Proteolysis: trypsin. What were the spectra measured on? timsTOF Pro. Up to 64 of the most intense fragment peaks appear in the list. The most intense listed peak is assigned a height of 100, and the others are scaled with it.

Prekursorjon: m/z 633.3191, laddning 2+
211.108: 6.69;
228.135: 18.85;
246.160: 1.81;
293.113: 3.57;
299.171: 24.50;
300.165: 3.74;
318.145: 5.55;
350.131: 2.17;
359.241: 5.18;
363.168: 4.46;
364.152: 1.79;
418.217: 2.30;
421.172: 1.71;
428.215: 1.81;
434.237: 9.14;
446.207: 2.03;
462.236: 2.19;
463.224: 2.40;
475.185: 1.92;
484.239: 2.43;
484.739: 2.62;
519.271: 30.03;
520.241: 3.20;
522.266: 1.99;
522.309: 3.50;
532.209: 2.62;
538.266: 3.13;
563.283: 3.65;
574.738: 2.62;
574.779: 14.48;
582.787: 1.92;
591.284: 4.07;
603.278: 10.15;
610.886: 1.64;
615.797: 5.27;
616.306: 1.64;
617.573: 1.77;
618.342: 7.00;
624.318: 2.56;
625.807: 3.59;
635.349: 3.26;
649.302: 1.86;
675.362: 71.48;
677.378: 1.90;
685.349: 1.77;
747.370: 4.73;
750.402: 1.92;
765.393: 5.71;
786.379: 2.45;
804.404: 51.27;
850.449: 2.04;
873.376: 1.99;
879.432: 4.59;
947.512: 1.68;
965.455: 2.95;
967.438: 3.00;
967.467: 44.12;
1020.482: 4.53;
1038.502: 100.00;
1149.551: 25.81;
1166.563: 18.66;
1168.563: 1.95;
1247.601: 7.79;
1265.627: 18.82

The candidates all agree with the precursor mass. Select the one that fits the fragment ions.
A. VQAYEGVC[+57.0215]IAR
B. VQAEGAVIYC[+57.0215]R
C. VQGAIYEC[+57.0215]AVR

(A)

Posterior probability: 0.99
Peak assignments: 211.108 (b2-NH3) | 228.135 (b2) | 246.160 (y2) | 293.113 (YE internal) | 299.171 (b3) | 359.241 (y3) | 363.168 (QAY internal) | 364.152 (AYE internal) | 421.172 (AYEG internal) | 462.236 (b4) | 484.239 (y8++) | 484.739 (y8++ 13C) | 519.271 (y4) | 563.283 (a5) | 574.779 (y10-H2O++) | 591.284 (b5) | 618.342 (y5) | 624.318 (p-H2O++) | 675.362 (y6) | 747.370 (b7) | 804.404 (y7) | 967.467 (y8) | 1020.482 (b9) | 1038.502 (y9) | 1149.551 (y10-NH3) | 1166.563 (y10) | 1265.627 (p)